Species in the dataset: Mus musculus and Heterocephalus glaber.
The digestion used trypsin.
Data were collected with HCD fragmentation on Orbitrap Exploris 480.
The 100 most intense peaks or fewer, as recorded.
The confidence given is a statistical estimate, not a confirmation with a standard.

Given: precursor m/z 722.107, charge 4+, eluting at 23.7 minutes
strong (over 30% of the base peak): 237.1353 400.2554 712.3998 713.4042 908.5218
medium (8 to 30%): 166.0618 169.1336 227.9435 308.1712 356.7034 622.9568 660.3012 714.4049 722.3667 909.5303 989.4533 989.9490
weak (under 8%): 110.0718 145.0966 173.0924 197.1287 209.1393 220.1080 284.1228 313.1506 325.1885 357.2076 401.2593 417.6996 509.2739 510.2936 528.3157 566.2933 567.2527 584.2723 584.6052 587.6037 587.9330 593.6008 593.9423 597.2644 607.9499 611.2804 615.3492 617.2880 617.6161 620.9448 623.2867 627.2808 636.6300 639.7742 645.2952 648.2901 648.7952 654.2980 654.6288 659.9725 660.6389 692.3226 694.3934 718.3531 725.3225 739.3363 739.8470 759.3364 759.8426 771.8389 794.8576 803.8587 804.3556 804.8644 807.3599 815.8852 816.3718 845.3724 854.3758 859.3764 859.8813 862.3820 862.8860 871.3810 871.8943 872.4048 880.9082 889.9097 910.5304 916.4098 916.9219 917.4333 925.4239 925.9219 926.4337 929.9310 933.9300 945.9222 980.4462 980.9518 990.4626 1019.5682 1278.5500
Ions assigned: 110.0718 imm H, 145.0966 internal-TA-CO, 169.1336 internal-PV-CO, 173.0924 internal-TA, 197.1287 internal-PV, 209.1393 a2, 237.1353 b2, 308.1712 b3, 313.1506 internal-PSGA, 325.1885 internal-QPV, 356.7034 y8 2+, 357.2076 y8 2+ isotope, 400.2554 y4, 401.2593 y4 isotope, 509.2739 internal-PVPSGA, 528.3157 y6, 567.2527 b6, 593.6008 b18 3+, 615.3492 y7, 617.2880 b19 3+, 639.7742 b13 2+, 659.9725 b20 3+, 660.3012 b20 3+ isotope, 660.6389 b20 3+ 2nd isotope, 692.3226 b21 3+, 694.3934 y8-H2O, 712.3998 y8, 713.4042 y8 isotope, 714.4049 y8 2nd isotope, 725.3225 b8, 739.3363 b15 2+, 794.8576 b16-H2O 2+, 803.8587 b16 2+, 804.3556 b16 2+ isotope, 804.8644 b16 2+ 2nd isotope, 845.3724 b17-H2O 2+, 854.3758 b17 2+, 862.3820 b9, 880.9082 b18-H2O 2+, 889.9097 b18 2+, 908.5218 y10, 909.5303 y10 isotope, 910.5304 y10 2nd isotope, 916.4098 b19-H2O 2+, 925.4239 b19 2+, 925.9219 b19 2+ isotope, 980.4462 b20-H2O 2+, 980.9518 b20-NH3 2+, 989.4533 b20 2+, 989.9490 b20 2+ isotope, 1019.5682 y11-NH3, 1278.5500 b13
Matches:
- VHASGDASHTAEDKAETAAQPVPSGAPGVK: near certain, 99%
Mods: none | Monoisotopic mass: 2884.3951 Da | Intensity explained: 72% | Cleavages seen: 17 of 29 | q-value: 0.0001 | Measured neutral mass: 2884.399 Da